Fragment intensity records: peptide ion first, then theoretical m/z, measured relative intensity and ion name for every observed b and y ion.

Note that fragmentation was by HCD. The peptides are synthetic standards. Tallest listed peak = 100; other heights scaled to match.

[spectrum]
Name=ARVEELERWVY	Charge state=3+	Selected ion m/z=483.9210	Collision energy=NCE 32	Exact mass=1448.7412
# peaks
182.081 : 62 y1
228.146 : 5 b2
281.150 : 2 y2
293.153 : 2 b5^2
327.214 : 3 b3
456.257 : 17 b4
492.267 : 100 b8^2
585.299 : 98 b5
585.307 : 98 b9^2
623.330 : 9 y4
634.841 : 41 b10^2
698.383 : 4 b6
752.373 : 19 y5
827.426 : 6 b7
865.457 : 4 y6

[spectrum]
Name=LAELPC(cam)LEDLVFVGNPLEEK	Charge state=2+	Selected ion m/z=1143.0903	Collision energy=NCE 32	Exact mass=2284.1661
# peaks
185.128 : 57 b2
314.171 : 100 b3
405.198 : 12 y3
615.335 : 66 y5
729.378 : 21 y6
786.399 : 65 y7
885.468 : 28 y8
929.966 : 9 y16^2
1032.536 : 65 y9
1131.604 : 26 y10
1244.688 : 14 y11
1359.715 : 21 y12
1488.758 : 13 y13
1601.842 : 12 y14
1858.926 : 27 y16

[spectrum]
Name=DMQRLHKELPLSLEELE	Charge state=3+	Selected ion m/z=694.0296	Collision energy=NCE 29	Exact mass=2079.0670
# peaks
148.060 : 75 y1
261.145 : 48 y2
390.187 : 3 y3
519.761 : 2 b8^2
531.234 : 4 b4
576.303 : 8 b9^2
624.830 : 3 b10^2
644.318 : 4 b5
681.372 : 13 b11^2
724.888 : 27 b12^2
781.430 : 35 b13^2
845.951 : 44 b14^2
909.472 : 5 b7
910.472 : 100 b15^2
967.014 : 17 b16^2
1038.515 : 4 b8
1151.599 : 6 b9

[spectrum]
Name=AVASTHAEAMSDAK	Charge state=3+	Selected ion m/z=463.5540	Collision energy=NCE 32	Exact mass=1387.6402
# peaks
147.113 : 28 y1
167.092 : 2 y3^2
171.113 : 39 b2
218.150 : 51 y2
242.150 : 5 b3
333.177 : 5 y3
420.209 : 9 y4
480.216 : 42 y9^2
530.740 : 17 y10^2
551.249 : 6 y5
574.256 : 28 y11^2
609.775 : 100 y12^2
622.286 : 12 y6
659.309 : 10 y13^2
751.329 : 16 y7
822.366 : 29 y8
959.425 : 7 y9

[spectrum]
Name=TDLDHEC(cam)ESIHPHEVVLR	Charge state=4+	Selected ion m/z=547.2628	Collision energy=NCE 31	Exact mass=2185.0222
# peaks
175.119 : 6 y1
217.082 : 25 b2
288.203 : 2 y2
376.724 : 5 y6^2
387.271 : 5 y3
396.228 : 2 y10^3
425.251 : 39 y7^2
486.340 : 5 y4
493.780 : 9 y8^2
535.600 : 1 y13^3
550.322 : 2 y9^2
581.286 : 29 y14^3
593.838 : 10 y10^2
615.382 : 9 y5
619.628 : 31 y15^3
657.323 : 100 y16^3
695.665 : 88 y17^3
738.375 : 11 y12^2
752.441 : 4 y6
802.896 : 10 y13^2
849.494 : 18 y7
871.426 : 2 y14^2
986.553 : 2 y8

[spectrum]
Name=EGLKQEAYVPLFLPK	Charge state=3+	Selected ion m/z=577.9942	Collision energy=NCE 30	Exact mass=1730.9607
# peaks
147.113 : 3 y1
187.071 : 1 b2
244.166 : 17 y2
343.179 : 1 b6^2
357.250 : 6 y3
357.731 : 43 y6^2
378.698 : 5 b7^2
407.265 : 1 y7^2
460.230 : 3 b8^2
504.318 : 9 y4
556.309 : 3 b5
617.402 : 5 y5
685.352 : 3 b6
714.455 : 100 y6
756.389 : 25 b7
813.523 : 7 y7
919.452 : 34 b8
976.587 : 4 y8
1018.520 : 6 b9

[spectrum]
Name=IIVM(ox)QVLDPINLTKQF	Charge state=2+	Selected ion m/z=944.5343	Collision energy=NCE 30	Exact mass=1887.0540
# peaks
166.086 : 31 y1
227.175 : 100 b2
294.145 : 40 y2
326.244 : 45 b3
422.240 : 64 y3
473.279 : 31 b4
480.779 : 1 y8^2
523.287 : 42 y4
601.338 : 40 b5
636.372 : 20 y5
644.369 : 1 y11^2
700.406 : 49 b6
708.398 : 2 y12^2
750.414 : 40 y6
781.916 : 3 y13^2
813.490 : 11 b7
863.499 : 2 y7
928.517 : 23 b8
960.551 : 72 y8
1025.570 : 3 b9
1075.578 : 29 y9
1138.654 : 4 b10
1188.662 : 34 y10
1252.697 : 3 b11
1287.731 : 14 y11
1365.781 : 4 b12
1415.789 : 10 y12
1562.825 : 4 y13
1661.893 : 3 y14

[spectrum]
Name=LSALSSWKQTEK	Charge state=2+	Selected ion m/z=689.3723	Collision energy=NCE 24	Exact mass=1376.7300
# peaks
147.113 : 20 y1
201.123 : 12 b2
272.160 : 29 b3
276.155 : 9 y2
377.203 : 14 y3
385.245 : 15 b4
472.277 : 4 b5
497.254 : 7 y8^2
505.262 : 17 y4
553.796 : 26 y9^2
589.314 : 72 y10^2
632.830 : 68 y11^2
819.436 : 22 y6
873.483 : 8 b8
906.468 : 54 y7
993.500 : 100 y8
1001.541 : 9 b9
1102.589 : 8 b10
1106.584 : 22 y9
1177.621 : 14 y10
1231.632 : 15 b11
1264.653 : 3 y11